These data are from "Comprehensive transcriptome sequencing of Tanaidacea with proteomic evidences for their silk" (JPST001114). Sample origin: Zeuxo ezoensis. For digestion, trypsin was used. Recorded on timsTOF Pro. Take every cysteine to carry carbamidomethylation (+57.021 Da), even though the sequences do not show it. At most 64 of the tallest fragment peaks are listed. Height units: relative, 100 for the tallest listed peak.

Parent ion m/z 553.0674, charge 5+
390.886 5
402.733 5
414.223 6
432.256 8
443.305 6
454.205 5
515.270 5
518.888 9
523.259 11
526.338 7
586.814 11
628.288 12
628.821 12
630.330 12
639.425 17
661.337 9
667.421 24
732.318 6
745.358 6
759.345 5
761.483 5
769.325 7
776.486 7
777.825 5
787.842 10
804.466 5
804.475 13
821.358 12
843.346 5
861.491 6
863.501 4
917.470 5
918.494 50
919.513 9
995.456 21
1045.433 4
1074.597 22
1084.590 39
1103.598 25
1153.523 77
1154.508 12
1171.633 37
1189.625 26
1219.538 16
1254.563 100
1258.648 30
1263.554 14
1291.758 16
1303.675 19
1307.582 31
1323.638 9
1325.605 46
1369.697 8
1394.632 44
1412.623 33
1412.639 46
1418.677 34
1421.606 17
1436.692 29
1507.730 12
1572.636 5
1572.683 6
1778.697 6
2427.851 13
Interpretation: RVLGQLHGGPSSCSATGTNRSDQYGR
Match confidence: 90%
Could also be: -
Modified residues: only the fixed ones
Molecular formula: C111H181N41O40S
Precursor mass error: -3.8 ppm
Explained intensity: 50%
Bonds covered: 10 of 25
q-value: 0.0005
Source protein: Protease 1 (P15636)
Residues: 409-434
Fragment matches: 523.259: y4, 639.425: a6, 667.421: b6, 745.358: b15-H2O++, 776.486: a7, 777.825: y14-H2O++, 804.475: b7, 861.491: b8, 995.456: y8, 1084.590: b11-H2O, 1153.523: y10, 1189.625: b12, 1254.563: y11, 1325.605: y12, 1394.632: y13-H2O, 1412.639: y13, 1418.677: b14-H2O, 1436.692: b14, 1507.730: b15